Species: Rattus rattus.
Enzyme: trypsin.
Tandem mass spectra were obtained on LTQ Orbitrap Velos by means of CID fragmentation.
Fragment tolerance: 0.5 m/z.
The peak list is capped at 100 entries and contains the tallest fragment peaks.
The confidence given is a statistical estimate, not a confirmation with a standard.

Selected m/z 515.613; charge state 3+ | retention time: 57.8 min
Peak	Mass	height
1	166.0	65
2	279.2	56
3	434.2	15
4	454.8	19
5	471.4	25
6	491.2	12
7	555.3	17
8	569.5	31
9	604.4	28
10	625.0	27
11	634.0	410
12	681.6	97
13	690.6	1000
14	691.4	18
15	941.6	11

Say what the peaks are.
- 166.0: y1
- 279.2: y2
- 434.2: b1
- 471.4: y7^2
- 491.2: b2
- 555.3: y4
- 569.5: b7^2
- 604.4: b3
- 625.0: b8-H2O^2
- 634.0: b8^2
- 681.6: b9-H2O^2
- 690.6: b9^2
- 941.6: y7

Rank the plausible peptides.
{"[iTRAQ8plex]-EGLTERFELF": "99%"}

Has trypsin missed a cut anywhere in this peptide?
The enzyme failed to cut after R6, giving a count of 1.

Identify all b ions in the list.
b1, b2, b3, b7, b8 and b9.

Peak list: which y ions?
y1, y2, y4 and y7.